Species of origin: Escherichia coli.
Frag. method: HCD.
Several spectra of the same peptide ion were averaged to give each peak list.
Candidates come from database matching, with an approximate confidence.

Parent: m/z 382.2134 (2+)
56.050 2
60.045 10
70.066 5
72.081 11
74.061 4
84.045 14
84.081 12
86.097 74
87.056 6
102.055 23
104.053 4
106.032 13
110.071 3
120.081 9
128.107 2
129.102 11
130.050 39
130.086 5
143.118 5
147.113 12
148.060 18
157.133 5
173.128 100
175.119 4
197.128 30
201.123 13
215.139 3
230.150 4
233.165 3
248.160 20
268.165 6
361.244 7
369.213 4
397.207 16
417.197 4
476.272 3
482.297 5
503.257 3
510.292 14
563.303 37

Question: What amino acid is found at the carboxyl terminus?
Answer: Lysine (K)

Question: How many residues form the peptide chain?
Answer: 7 residues.

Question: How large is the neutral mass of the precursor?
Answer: Evaluating 2 × (m/z − 1.00728) gives 762.412 Da.

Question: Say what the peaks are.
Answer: 147.113 [y_1+]; 248.160 [y_2+]; 361.244 [y_3+]; 476.272 [y_4+]; 563.303 [y_5+]; 201.123 [b_2+]; 129.102 [y_1-H2O+]; 130.086 [y_1-NH3+]; 230.150 [y_2-H2O+]; 60.045 [a_1+]; 173.128 [a_2+]; 197.128 [IT-H2O internal]; 215.139 [IT internal]; 417.197 [SDIT internal]; 74.061 [imm. T]; 84.081 [imm. K-NH3]; 86.097 [imm. L/I]

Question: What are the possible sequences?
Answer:
* SLSDITK 99%

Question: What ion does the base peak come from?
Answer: The annotation at m/z 173.128 is a_2+, which stands for the first 2 residues (SL), charge 1+, minus CO.